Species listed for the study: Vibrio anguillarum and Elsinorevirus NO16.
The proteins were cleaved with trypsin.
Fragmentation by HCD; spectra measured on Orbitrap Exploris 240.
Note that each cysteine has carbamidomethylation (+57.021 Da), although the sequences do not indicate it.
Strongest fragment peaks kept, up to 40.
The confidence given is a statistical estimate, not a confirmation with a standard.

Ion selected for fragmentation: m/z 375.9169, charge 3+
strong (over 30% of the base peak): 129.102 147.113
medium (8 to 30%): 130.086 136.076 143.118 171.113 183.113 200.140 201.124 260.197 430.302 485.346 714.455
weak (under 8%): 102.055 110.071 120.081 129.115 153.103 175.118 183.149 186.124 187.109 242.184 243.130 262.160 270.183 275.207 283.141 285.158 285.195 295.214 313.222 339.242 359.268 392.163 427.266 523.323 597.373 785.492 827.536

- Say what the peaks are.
  147.113 y1 +K, 260.197 y2 +I, 359.268 y3 +V, 430.302 y4 +A, 714.455 y8, 827.536 y9 +L, 171.113 b2 +VA, 597.373 b7, 129.102 y1-H2O, 130.086 y1-NH3, 153.103 b2-H2O, 523.323 b6-NH3, 143.118 a2, 270.183 VAV internal, 285.158 AGGV internal, 313.222 AKL internal

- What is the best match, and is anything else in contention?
    VAKLAGGVAVIK, probability 0.99

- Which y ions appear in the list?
  y1, y2, y3, y4, y8 and y9.